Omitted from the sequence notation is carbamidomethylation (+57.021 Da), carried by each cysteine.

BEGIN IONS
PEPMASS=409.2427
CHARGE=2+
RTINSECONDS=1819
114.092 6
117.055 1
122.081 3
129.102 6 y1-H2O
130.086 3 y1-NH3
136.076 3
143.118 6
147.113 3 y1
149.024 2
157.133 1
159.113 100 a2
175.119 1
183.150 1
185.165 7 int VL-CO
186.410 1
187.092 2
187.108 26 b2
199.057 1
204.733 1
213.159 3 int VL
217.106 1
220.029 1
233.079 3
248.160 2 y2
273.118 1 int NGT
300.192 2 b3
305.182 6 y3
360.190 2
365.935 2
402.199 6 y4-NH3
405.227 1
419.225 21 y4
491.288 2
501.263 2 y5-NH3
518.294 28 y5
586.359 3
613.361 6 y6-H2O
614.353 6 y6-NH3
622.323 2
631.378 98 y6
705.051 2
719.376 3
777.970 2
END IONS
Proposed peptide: SVLVNGTK (firm, 99%)
Mods: none | Chemical formula: C35H64N10O12 | Error: +0.4 ppm | Matched intensity: 86% | Bonds covered: 6 of 7 | Measured neutral mass: 816.471 Da | Residues the ladder does not order: S1-V2

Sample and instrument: The sample derives from Homo sapiens. Digestion protease: trypsin. Note that fragmentation was by HCD.